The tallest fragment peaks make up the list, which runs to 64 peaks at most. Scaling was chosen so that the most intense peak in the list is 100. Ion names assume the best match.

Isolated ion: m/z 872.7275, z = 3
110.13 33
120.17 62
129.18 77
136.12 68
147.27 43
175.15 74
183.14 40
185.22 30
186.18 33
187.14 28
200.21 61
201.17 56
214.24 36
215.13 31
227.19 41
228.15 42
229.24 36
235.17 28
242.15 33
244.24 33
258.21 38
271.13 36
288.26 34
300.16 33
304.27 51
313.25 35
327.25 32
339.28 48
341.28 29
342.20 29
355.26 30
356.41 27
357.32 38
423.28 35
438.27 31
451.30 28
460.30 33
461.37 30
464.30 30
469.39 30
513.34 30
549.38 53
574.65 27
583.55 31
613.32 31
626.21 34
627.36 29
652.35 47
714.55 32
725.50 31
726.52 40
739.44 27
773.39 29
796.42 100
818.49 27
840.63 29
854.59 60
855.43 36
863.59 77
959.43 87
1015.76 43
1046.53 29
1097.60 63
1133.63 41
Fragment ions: H immonium (110.13), F immonium (120.17), Y immonium (136.12), y1 (175.15), b3 (357.32), b4-H2O (438.27), y4 (464.30), y6 (652.35), y7 (739.44), y8 (796.42), y9 (959.43), y10 (1046.53), y11 (1133.63)
Best match: EVQVPHEVDFMTASSYGSGMSTTR, 0.90
Cleavages seen: 9 of 23 | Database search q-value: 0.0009 | Neutral mass: 2615.161 Da

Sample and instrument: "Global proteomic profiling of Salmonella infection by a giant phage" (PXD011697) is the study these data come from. This one is from Salmonella phage SPN3US. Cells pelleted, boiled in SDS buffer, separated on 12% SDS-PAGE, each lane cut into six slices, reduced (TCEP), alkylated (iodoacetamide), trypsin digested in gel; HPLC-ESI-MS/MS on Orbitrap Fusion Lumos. Conditions of this sample: material: cells; medium: M9CA medium with glucose. Digestion of the proteins employed trypsin. Mass spectrometer: Orbitrap Fusion Lumos. Low-resolution MS/MS; allow 0.5 m/z on fragment masses.